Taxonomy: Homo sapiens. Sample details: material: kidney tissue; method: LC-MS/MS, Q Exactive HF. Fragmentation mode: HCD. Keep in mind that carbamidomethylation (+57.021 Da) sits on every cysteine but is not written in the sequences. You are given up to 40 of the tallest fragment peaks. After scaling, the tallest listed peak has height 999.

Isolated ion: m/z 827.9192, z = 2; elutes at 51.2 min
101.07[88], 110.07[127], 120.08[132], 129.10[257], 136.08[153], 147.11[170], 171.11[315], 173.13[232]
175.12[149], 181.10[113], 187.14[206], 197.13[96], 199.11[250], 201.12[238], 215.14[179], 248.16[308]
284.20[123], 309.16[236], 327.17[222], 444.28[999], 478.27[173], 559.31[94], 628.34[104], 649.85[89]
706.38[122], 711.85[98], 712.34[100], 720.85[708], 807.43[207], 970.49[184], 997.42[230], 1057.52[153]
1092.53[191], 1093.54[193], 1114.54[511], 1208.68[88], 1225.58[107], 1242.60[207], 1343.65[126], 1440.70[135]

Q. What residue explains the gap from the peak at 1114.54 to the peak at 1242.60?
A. Measured gap 128.06 versus residue mass 128.06: a match to glutamine (Q).

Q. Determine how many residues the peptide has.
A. It contains 15 residues.

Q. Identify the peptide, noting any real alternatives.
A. {"LTPTQGSYTFDPVTK": "very high, 99%"}

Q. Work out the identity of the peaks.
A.
101.07: imm Q
120.08: imm F
129.10: y1-H2O
136.08: imm Y
147.11: y1
171.11: int(TP-CO)
173.13: int(VT-CO)
181.10: int(TP-H2O)
187.14: a2
197.13: b2-H2O
199.11: int(TP)
201.12: int(VT)
215.14: b2
248.16: y2
284.20: a3
309.16: int(PTQ-H2O)
327.17: int(PTQ)
444.28: y4
559.31: y5
706.38: y6
711.85: y13-H2O^2+
712.34: y13-NH3^2+
720.85: y13^2+
807.43: y7
970.49: y8
1057.52: y9
1114.54: y10
1225.58: y11-NH3
1242.60: y11
1343.65: y12
1440.70: y13

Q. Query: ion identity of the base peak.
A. The ion at m/z 444.28 is y4, corresponding to the last 4 residues (PVTK), charge 1+.

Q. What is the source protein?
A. AP-3 complex subunit mu-1 (AP3M1, Q9Y2T2), residues 323 to 337.

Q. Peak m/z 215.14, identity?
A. Assignment for m/z 215.14: b2, i.e. the first 2 residues (LT), charge 1+.